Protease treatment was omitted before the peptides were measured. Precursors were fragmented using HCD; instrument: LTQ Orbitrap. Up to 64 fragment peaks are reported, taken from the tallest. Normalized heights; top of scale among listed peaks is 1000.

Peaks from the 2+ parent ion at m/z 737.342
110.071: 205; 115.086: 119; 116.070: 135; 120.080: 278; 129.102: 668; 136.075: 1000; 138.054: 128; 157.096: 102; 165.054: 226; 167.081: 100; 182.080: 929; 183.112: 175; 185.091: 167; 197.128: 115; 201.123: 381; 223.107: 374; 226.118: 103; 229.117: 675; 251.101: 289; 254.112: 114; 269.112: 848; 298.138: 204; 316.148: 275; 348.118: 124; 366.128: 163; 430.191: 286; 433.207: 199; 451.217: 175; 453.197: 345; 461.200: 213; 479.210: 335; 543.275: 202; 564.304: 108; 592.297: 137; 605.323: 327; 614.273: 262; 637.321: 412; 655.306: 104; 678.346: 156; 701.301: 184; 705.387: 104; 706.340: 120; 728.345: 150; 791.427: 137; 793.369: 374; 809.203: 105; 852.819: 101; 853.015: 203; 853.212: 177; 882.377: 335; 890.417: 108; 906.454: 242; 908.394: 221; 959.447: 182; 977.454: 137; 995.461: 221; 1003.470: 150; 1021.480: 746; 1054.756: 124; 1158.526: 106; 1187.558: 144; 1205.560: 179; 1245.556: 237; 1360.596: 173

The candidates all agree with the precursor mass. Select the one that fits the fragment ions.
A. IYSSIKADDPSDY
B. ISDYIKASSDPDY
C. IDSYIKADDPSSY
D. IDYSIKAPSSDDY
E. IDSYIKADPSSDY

Selected: C, IDSYIKADDPSSY.

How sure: near certain, 99%
Assignments:
136.075: immonium Y
182.080: y1+
269.112: y2+
1021.480: b9+
229.117: b2+
201.123: a2+
453.197: y4+
882.377: y8+
479.210: b4+
251.101: y2-H2O+
430.191: internal KADD
316.148: b3+
614.273: y11-H2O++
906.454: b8+
1245.556: y11+
995.461: y9+
461.200: b4-H2O+
298.138: b3-H2O+
1205.560: b11+
451.217: a4+
1360.596: y12+
185.091: internal PS
366.128: internal DSY
1003.470: b9-H2O+
1187.558: b11-H2O+
592.297: b5+
977.454: y9-H2O+
791.427: b7+
348.118: internal DSY-H2O
564.304: a5+
1158.526: y10+
157.096: internal PS-CO
167.081: internal PS-H2O